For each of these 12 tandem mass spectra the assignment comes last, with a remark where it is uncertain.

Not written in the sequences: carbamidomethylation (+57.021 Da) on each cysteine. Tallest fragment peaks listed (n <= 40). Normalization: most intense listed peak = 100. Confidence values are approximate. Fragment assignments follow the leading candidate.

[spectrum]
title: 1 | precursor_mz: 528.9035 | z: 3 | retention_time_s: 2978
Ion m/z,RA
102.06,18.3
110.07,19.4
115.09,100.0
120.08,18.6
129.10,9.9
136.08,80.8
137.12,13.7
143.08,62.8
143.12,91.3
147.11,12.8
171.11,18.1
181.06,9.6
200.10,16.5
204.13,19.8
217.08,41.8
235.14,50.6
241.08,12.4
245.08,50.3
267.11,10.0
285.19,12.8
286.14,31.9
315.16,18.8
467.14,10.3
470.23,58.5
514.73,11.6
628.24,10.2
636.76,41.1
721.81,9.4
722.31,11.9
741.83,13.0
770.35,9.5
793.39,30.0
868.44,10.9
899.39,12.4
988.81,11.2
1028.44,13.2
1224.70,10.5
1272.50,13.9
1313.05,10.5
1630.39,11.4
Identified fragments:
- y1, 147.11
- y2, 204.13
- y4, 470.23
- y6, 770.35
- y7, 899.39
- y8, 1028.44
- y8^2+, 514.73
- y10, 1272.50
- y10^2+, 636.76
- y12^2+, 721.81
- b2, 143.08
- b3, 200.10
- y1-H2O, 129.10
- y3-H2O, 315.16
- y10-NH3^2+, 628.24
- a2, 115.09
- internal-GI-CO, 143.12
- internal-GI, 171.11
- internal-DE-CO, 217.08
- internal-DE, 245.08
- internal-HE, 267.11
- internal-GID, 286.14
- imm. E, 102.06
- imm. H, 110.07
- y12^2+ M+1, 722.31
Likeliest peptide: AAGIDEQ[Deamidated]ENWHEGK (prob. 0.99)
Theoretical neutral mass: 1583.6852 Da; Precursor mass error: +2.2 ppm; Bonds covered: 9 of 13

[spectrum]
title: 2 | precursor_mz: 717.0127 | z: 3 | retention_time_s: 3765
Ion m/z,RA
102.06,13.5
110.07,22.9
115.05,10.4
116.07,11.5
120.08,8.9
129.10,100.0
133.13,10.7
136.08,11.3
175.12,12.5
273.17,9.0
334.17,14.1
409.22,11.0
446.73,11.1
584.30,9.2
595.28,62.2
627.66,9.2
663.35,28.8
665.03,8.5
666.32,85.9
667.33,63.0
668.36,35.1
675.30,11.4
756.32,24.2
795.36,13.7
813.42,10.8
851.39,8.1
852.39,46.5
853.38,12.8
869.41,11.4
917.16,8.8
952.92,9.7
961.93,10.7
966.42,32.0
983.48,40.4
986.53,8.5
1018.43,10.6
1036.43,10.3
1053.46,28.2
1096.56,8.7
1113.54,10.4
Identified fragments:
- y1, 175.12
- y3, 409.22
- y5, 595.28
- y6, 666.32
- y7, 795.36
- y8, 852.39
- y9, 966.42
- y10, 1053.46
- b11, 983.48
- b12, 1096.56
- y10-NH3, 1036.43
- y20-NH3^2+, 952.92
- internal-GG, 115.05
- imm. E, 102.06
- imm. Y, 136.08
Likeliest peptide: KVPPSGSGGSELSNGEAGEAYR (prob. 0.90)
Theoretical neutral mass: 2148.0083 Da; Precursor mass error: +3.7 ppm; Bonds covered: 9 of 21

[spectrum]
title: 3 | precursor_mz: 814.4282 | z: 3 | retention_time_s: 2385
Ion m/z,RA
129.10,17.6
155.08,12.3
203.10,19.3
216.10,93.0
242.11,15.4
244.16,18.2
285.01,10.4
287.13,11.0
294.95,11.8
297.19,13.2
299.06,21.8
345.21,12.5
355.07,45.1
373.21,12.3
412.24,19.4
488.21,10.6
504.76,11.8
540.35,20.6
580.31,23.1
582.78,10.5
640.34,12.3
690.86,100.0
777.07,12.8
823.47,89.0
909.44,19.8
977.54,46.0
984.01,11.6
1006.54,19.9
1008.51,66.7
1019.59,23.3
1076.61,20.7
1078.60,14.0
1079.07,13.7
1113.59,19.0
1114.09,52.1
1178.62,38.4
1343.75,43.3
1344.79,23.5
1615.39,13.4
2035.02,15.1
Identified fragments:
- y2, 244.16
- y5, 540.35
- y8, 823.47
- y8^2+, 412.24
- y10, 1019.59
- y11, 1076.61
- y14, 1343.75
- y20^2+, 977.54
- y24^2+, 1113.59
- b2, 216.10
- b3, 287.13
- b6, 488.21
- y1-H2O, 129.10
- internal-PAK, 297.19
Likeliest peptide: SQASGGPPTSDLPGLGPVPGEPAKPK (prob. 0.90)
Theoretical neutral mass: 2440.2598 Da; Precursor mass error: +1.2 ppm; Bonds covered: 9 of 25

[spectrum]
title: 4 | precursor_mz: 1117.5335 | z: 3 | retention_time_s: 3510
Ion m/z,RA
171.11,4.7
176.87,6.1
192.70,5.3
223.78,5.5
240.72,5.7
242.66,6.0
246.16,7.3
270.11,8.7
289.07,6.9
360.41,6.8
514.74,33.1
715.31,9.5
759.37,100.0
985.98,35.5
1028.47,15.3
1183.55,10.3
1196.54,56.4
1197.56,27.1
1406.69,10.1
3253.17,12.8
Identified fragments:
- y2, 246.16
- y7, 759.37
- y10, 1028.47
- y10^2+, 514.74
- y14, 1406.69
- y20^2+, 985.98
- b8, 715.31
- internal-PGD, 270.11
Likeliest peptide: SPAPSSGMPSSPVPTPPPDASPIPAPGDPSEAEAR (prob. 0.60); or something else (prob. 0.40)

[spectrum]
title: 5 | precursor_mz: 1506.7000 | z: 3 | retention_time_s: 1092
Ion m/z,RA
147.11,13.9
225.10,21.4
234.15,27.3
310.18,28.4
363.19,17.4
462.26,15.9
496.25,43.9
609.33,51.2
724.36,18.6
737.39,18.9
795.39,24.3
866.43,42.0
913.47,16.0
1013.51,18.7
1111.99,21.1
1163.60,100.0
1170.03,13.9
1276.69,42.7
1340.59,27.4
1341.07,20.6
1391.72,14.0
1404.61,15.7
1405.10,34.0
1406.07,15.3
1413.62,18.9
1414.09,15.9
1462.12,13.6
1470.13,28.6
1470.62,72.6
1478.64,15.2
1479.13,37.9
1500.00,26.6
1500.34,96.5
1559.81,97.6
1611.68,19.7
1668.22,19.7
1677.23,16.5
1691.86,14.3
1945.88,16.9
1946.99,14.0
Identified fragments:
- y1, 147.11
- y2, 234.15
- y3, 363.19
- y4, 462.26
- y5, 609.33
- y6, 724.36
- y7, 795.39
- y8, 866.43
- y11, 1163.60
- y12, 1276.69
- y13, 1391.72
- y15, 1559.81
- b16^2+, 1013.51
- internal-SH, 225.10
Likeliest peptide: LKECCEKPLLEKSHCIAEVENDEM[Oxidation]PADLPSLAADFVESK (prob. 0.90)
Theoretical neutral mass: 4517.1110 Da; Precursor mass error: -7.3 ppm; Bonds covered: 13 of 38

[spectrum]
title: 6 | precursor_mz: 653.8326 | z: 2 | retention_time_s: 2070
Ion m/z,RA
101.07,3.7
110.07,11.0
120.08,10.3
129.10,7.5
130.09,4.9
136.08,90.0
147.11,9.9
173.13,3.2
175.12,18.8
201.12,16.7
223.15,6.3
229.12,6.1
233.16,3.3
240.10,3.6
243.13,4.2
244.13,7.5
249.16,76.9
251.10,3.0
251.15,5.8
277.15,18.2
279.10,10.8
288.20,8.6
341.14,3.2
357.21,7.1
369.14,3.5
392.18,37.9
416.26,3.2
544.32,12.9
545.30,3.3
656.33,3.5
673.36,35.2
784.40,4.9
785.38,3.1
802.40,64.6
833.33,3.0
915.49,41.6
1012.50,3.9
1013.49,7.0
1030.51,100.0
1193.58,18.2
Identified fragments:
- y1, 175.12
- y2, 288.20
- y3, 416.26
- y4, 544.32
- y5, 673.36
- y6, 802.40
- y7, 915.49
- y8, 1030.51
- y9, 1193.58
- b2, 277.15
- b3, 392.18
- y5-NH3, 656.33
- y6-H2O, 784.40
- y6-NH3, 785.38
- y8-H2O, 1012.50
- y8-NH3, 1013.49
- a2, 249.16
- internal-DI-CO, 201.12
- internal-DI, 229.12
- internal-IE, 243.13
- internal-YD-CO, 251.10
- internal-YD, 279.10
- imm. Q, 101.07
- imm. Y, 136.08
Likeliest peptide: LYDIEQ[Deamidated]QQIR (prob. 0.75); or LYDIEQQ[Deamidated]QIR (prob. 0.25)

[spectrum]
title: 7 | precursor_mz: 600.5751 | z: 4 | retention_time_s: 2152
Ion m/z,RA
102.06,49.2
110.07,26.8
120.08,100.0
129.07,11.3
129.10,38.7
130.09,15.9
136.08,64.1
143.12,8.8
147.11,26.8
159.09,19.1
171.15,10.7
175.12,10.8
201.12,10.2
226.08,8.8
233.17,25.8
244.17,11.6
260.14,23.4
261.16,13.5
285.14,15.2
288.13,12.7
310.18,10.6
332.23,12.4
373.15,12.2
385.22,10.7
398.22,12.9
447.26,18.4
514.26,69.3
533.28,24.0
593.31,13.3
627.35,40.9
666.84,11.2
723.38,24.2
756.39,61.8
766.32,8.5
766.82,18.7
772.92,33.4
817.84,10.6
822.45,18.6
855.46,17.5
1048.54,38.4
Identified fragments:
- y1, 147.11
- y3, 332.23
- y4, 447.26
- y9, 1048.54
- y10^2+, 593.31
- y11^2+, 666.84
- y12^2+, 723.38
- y13^2+, 772.92
- y14^2+, 822.45
- b3, 385.22
- b4, 514.26
- b5, 627.35
- b6, 756.39
- b7, 855.46
- y1-H2O, 129.10
- y1-NH3, 130.09
- internal-LF-CO, 233.17
- internal-LF, 261.16
- internal-FH, 285.14
- internal-LFH, 398.22
- imm. E, 102.06
- imm. H, 110.07
- imm. F, 120.08
- imm. Y, 136.08
Likeliest peptide: RDLEIEVVLFHPNYNIN[Deamidated]GKK (prob. 0.98)
Theoretical neutral mass: 2398.2645 Da; Precursor mass error: +2.8 ppm; Bonds covered: 12 of 19

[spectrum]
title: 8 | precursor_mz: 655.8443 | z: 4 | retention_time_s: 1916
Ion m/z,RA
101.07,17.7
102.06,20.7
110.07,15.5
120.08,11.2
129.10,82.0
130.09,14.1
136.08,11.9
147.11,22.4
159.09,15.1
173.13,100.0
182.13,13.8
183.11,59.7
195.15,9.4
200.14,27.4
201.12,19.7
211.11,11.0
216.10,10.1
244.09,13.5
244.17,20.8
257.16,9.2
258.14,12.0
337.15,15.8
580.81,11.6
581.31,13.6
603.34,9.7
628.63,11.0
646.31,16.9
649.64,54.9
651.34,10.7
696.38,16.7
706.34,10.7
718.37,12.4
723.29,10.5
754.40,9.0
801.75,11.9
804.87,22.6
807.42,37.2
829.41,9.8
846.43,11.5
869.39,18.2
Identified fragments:
- y1, 147.11
- y2, 244.17
- y11^2+, 696.38
- y20^3+, 807.42
- b2, 201.12
- y1-H2O, 129.10
- y1-NH3, 130.09
- b2-H2O, 183.11
- a2, 173.13
- precursor-H2O^4+, 651.34
- imm. Q, 101.07
- imm. E, 102.06
- imm. H, 110.07
- imm. W, 159.09
Likeliest peptide: SLNEEAVKKDN[Deamidated]SVHWERPQKPK (prob. 0.35); or SLN[Deamidated]EEAVKKDNSVHWERPQKPK (prob. 0.20); or something else (prob. 0.45)

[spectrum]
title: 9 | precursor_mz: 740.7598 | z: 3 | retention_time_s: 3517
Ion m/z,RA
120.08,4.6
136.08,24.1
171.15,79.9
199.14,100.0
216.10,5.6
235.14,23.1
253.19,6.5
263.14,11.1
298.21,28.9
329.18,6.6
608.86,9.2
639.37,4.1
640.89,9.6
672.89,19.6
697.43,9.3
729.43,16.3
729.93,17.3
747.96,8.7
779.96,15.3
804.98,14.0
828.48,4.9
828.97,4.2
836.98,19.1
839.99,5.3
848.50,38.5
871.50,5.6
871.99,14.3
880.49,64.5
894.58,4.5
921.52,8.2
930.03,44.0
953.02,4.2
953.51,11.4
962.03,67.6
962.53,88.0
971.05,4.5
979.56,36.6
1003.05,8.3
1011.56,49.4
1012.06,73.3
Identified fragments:
- y11^2+, 608.86
- y12^2+, 672.89
- y13^2+, 729.43
- y14^2+, 779.96
- y15^2+, 836.98
- y16^2+, 880.49
- y17^2+, 962.03
- y18^2+, 1011.56
- b2, 199.14
- b3, 298.21
- y12-CH4SO^2+, 640.89
- y13-CH4SO^2+, 697.43
- y14-CH4SO^2+, 747.96
- y15-CH4SO^2+, 804.98
- y16-CH4SO^2+, 848.50
- y16-H2O^2+, 871.50
- y16-NH3^2+, 871.99
- y17-CH4SO^2+, 930.03
- y17-H2O^2+, 953.02
- y17-NH3^2+, 953.51
- y18-CH4SO^2+, 979.56
- y18-NH3^2+, 1003.05
- a2, 171.15
- internal-NT, 216.10
- internal-VY-CO, 235.14
- internal-VY, 263.14
- internal-NTI, 329.18
- imm. Y, 136.08
- y13^2+ M+1, 729.93
- y17^2+ M+1, 962.53
- y18^2+ M+1, 1012.06
Likeliest peptide: VVVYSNTIQSIIAIIRAM[Oxidation]GR (prob. 0.90)
Theoretical neutral mass: 2219.2460 Da; Precursor mass error: +5.2 ppm; Bonds covered: 8 of 19

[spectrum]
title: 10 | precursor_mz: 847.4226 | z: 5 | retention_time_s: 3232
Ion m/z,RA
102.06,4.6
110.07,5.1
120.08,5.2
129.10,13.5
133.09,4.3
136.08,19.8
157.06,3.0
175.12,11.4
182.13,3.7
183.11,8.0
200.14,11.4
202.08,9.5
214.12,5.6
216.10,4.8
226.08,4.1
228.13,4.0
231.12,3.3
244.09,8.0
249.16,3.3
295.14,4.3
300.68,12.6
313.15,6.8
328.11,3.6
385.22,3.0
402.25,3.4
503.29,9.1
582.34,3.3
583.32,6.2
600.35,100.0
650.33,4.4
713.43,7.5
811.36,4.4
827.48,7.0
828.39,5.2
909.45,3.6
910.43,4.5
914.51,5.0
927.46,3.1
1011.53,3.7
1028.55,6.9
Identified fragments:
- y1, 175.12
- y3, 402.25
- y4, 503.29
- y5, 600.35
- y5^2+, 300.68
- y6, 713.43
- y7, 827.48
- y8, 914.51
- y9, 1028.55
- b2, 228.13
- b7, 828.39
- b8, 927.46
- y3-NH3, 385.22
- y5-H2O, 582.34
- y5-NH3, 583.32
- y9-NH3, 1011.53
- b7-NH3, 811.36
- b8-H2O, 909.45
- b8-NH3, 910.43
- a2, 200.14
- internal-NS, 202.08
- internal-NV, 214.12
- internal-TN, 216.10
- internal-NE-H2O, 226.08
- internal-NE, 244.09
- internal-PTN-H2O, 295.14
- internal-PTN, 313.15
- imm. E, 102.06
- imm. H, 110.07
- imm. Y, 136.08
Likeliest peptide: QVKDNENVVNEYSSELEKHQLYIDETVNSNIPTNLR selected as M+1 (prob. 0.80); or something else (prob. 0.20)

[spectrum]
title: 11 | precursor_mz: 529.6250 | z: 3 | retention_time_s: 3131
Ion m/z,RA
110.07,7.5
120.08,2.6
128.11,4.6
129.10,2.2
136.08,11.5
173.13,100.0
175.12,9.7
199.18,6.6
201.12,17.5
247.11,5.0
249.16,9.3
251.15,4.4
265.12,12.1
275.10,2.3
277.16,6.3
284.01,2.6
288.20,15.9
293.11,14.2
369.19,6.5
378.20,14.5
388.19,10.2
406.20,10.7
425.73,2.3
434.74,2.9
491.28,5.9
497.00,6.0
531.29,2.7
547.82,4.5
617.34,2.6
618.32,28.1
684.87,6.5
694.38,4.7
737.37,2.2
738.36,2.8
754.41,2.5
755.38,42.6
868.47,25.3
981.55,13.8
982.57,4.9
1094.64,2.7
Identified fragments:
- y1, 175.12
- y2, 288.20
- y4, 531.29
- y5, 618.32
- y6, 755.38
- y6^2+, 378.20
- y7, 868.47
- y7^2+, 434.74
- y8, 981.55
- y8^2+, 491.28
- y9, 1094.64
- y9^2+, 547.82
- b2, 201.12
- y6-H2O, 737.37
- y6-NH3, 738.36
- y6-H2O^2+, 369.19
- y7-H2O^2+, 425.73
- y11-H2O^2+, 684.87
- a2, 173.13
- internal-YL-CO, 249.16
- internal-LH, 251.15
- internal-EY-CO, 265.12
- internal-EY-H2O, 275.10
- internal-YL, 277.16
- internal-EY, 293.11
- internal-LEY-H2O, 388.19
- internal-LEY, 406.20
- imm. H, 110.07
- imm. Y, 136.08
Likeliest peptide: SLEYLLLHSNQ[Deamidated]LR (prob. 0.55); or SLEYLLLHSN[Deamidated]QLR (prob. 0.40)

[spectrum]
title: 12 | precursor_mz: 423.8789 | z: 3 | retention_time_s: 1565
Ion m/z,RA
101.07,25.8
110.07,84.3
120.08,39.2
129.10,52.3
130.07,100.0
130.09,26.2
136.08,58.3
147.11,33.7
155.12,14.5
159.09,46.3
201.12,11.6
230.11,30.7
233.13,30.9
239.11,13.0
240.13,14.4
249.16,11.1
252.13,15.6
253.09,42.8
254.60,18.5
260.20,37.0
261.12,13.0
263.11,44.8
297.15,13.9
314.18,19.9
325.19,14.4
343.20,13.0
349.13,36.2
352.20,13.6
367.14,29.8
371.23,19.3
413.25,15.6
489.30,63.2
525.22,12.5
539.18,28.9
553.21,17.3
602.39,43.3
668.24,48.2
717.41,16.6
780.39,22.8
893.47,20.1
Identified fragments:
- y1, 147.11
- y2, 260.20
- y4, 489.30
- y5, 602.39
- y6, 717.41
- b2, 253.09
- b3, 367.14
- b4, 553.21
- b5, 668.24
- y1-H2O, 129.10
- y1-NH3, 130.09
- y3-NH3, 371.23
- b3-H2O, 349.13
- a4, 525.22
- internal-TQ, 230.11
- internal-LTQ-H2O, 325.19
- internal-LTQ, 343.20
- imm. Q, 101.07
- imm. H, 110.07
- imm. W, 159.09
Likeliest peptide: HDNWDLTQLK (prob. 0.99)
Theoretical neutral mass: 1268.6149 Da; Precursor mass error: -0.1 ppm; Bonds covered: 7 of 9

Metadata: The sample originates from Homo sapiens. The digestion used trypsin. Acquired with HCD fragmentation.